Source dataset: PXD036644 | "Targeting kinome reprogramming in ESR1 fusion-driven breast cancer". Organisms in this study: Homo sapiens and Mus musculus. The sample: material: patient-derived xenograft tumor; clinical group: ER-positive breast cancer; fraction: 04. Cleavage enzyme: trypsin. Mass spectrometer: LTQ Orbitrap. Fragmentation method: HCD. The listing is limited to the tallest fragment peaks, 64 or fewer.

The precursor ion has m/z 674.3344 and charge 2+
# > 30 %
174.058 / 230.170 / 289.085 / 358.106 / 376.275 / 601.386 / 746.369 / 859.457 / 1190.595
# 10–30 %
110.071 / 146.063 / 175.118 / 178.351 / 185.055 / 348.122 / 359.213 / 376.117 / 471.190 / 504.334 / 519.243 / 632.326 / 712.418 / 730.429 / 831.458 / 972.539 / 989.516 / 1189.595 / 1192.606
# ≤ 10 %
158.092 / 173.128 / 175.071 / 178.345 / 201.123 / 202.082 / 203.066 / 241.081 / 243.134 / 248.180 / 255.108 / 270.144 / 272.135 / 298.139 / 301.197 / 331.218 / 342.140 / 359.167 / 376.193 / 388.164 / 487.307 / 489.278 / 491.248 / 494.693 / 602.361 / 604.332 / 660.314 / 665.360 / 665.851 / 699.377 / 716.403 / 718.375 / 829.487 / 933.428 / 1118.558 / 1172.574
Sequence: (ac)-MDSLEEPQK(tmt), confident
PTMs: acetylation on the N-terminus and a TMT 6/10/11-plex tag on K9
Elemental formula: C54[13C]4H95N12[15N]O21S
Calculated monoisotopic mass: 1346.6591 Da
Precursor mass error: -3.6 ppm
Share of listed intensity explained: 49%
Bonds covered: 7 of 8
Taxon: Homo sapiens
Neutral mass: 1346.654 Da
Residues the ladder does not order: L4-E5
Peak labels:
mz,ion
146.063,a1
173.128,internal SL-CO
174.058,b1
175.071,internal DS-CO
185.055,internal DS-H2O
201.123,internal SL
203.066,internal DS
230.170,tag ion
243.134,internal LE
289.085,b2
348.122,a3
358.106,b3-H2O
376.117,b3
376.275,y1
471.190,b4-H2O
487.307,y2-NH3
504.334,y2
601.386,y3
712.418,y4-H2O
730.429,y4
Further peaks fit a co-eluting peptide: (tmt)-EC(cam)LNLLSNR (2+), giving y1 175.118, y3 376.193, y4 489.278, b2 519.243, y5 602.361, b3 632.326, y6 716.403, b4 746.369, y7 829.487, b5 859.457, b6 972.539, y8 989.516